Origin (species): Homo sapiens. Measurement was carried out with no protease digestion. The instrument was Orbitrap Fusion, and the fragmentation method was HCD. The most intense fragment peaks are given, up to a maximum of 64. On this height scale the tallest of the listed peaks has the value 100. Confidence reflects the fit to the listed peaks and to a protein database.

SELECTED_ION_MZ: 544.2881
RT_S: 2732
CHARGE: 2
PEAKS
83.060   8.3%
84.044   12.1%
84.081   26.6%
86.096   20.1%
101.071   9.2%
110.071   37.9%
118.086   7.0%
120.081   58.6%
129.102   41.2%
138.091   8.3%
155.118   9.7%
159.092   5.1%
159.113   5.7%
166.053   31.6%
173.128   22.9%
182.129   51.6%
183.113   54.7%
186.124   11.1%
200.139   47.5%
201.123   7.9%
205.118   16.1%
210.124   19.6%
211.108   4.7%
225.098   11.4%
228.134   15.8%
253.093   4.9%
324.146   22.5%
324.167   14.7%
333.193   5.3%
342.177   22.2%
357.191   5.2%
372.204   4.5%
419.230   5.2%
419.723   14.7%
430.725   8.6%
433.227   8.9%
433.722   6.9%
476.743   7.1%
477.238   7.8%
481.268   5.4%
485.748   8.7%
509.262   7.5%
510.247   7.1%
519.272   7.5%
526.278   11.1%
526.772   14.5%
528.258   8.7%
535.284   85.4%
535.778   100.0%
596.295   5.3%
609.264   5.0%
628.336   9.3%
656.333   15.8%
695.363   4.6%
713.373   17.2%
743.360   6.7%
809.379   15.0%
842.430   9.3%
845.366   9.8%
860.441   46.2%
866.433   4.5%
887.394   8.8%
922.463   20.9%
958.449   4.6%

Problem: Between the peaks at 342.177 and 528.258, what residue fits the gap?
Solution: The residue matching the gap of 186.081 is tryptophan (W), residue mass 186.079.

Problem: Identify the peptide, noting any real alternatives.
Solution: QVFGKWHSV
Probability: 99%

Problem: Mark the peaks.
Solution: 535.778 (prec-NH3 2+) | 535.284 (prec-H2O 2+) | 120.081 (Imm-F) | 200.139 (a2) | 860.441 (y7) | 110.071 (Imm-H) | 84.081 (Imm-K-NH3) | 324.146 (internal WH) | 342.177 (y3) | 210.124 (b2-H2O) | 713.373 (y6) | 205.118 (y2) | 228.134 (b2) | 324.167 (y3-H2O) | 84.044 (Imm-Q-NH3) | 225.098 (internal HS) | 186.124 (internal GK) | 842.430 (y7-H2O) | 101.071 (a1) | 433.227 (b7-H2O 2+) | 528.258 (y4) | 485.748 (b8 2+) | 430.725 (y7 2+) | 477.238 (b8-NH3 2+) | 519.272 (internal FGKW) | 509.262 (internal GKWH) | 510.247 (y4-H2O) | 476.743 (b8-H2O 2+) | 118.086 (y1) | 433.722 (b7-NH3 2+) | 333.193 (internal FGK) | 357.191 (y6 2+) | 159.092 (Imm-W) | 211.108 (b2-NH3) | 695.363 (y6-H2O) | 866.433 (b7-NH3) | 372.204 (internal GKW)